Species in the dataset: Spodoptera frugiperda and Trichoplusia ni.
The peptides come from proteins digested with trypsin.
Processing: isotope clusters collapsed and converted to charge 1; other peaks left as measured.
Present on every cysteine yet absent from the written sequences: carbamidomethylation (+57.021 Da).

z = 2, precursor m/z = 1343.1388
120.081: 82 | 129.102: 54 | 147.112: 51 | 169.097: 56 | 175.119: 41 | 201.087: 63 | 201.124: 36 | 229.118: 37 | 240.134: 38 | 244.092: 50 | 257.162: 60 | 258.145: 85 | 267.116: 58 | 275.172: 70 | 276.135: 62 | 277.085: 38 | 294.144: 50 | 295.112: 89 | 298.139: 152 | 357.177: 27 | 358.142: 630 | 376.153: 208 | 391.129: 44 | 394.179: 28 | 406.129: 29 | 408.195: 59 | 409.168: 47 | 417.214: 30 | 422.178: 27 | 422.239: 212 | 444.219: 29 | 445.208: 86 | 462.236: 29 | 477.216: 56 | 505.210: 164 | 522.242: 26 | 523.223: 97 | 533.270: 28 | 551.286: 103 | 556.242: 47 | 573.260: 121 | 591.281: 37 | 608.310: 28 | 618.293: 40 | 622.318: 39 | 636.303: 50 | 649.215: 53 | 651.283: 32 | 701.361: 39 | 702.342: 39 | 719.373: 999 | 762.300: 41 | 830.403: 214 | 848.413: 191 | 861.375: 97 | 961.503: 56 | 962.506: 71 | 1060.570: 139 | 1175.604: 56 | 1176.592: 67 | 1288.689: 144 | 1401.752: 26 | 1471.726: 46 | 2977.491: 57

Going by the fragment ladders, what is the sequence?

The precursor at m/z 1343.1388, charge 2+, has a neutral mass of 2684.263 Da.

y series, read from the C-terminus, starting from water plus a proton (19.018):
y1 147.112: +128.094 = K
y2 275.172: +128.060 = Q
y3 422.239: +147.067 = F
y4 551.286: +129.047 = E
y5 622.318: +71.032 = A
y6 719.373: +97.055 = P
y7 848.413: +129.040 = E
y8 961.503: +113.090 = L/I
y9 1060.570: +99.067 = V
y10 1175.604: +115.034 = D
y11 1288.689: +113.085 = L/I
Whole peptide (MH+) minus the last y ion: 1396.58 = a gap, not read here

Series: b; read from: N-terminus; start: a proton (1.007):
b2 229.118: +228.111 = a gap, perhaps D + L/I, or E + V, or M + P
b3 376.153: +147.035 = M(+15.99)
b4 523.223: +147.070 = F
b5 636.303: +113.080 = L/I

Between the cleavages of b 636.303 and y 1288.689, by the precursor mass: 761.29 = a gap, not read here

Sequence with mass gaps: {228.111}M[Oxidation]FL{761.29}LDVLEPAEFQK. I and L are not distinguished.

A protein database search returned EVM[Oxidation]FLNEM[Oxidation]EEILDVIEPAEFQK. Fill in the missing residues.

The gap of 228.111 is EV, calculated 228.111.
The gap of 761.29 is NEM[Oxidation]EEI, calculated 761.290.
The whole peptide comes to 2684.260 Da, against 2684.263 measured.

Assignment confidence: 99%
Assigned peaks: imm. F = 120.081; y1-H2O = 129.102; y1 = 147.112; int PA = 169.097; int AE = 201.087; a2 = 201.124; b2 = 229.118; int NE = 244.092; y2-H2O = 257.162; y2-NH3 = 258.145; int M[Oxidation]F-CO = 267.116; y2 = 275.172; int FQ = 276.135; int EM[Oxidation] = 277.085; int M[Oxidation]F = 295.112; int EPA = 298.139; int LNE = 357.177; b3-H2O = 358.142; b3 = 376.153; int NEM[Oxidation] = 391.129; int VM[Oxidation]F = 394.179; int EM[Oxidation]E = 406.129; int M[Oxidation]FL = 408.195; y3 = 422.239; int PAEF = 445.208; b4-H2O = 505.210; b4 = 523.223; y4-H2O = 533.270; y4 = 551.286; a5 = 608.310; b5-H2O = 618.293; y5 = 622.318; b5 = 636.303; y6-H2O = 701.361; y6-NH3 = 702.342; y6 = 719.373; y7-H2O = 830.403; y7 = 848.413; b7-H2O = 861.375; y8 = 961.503; y9 = 1060.570; y10 = 1175.604; y11 = 1288.689; y12 = 1401.752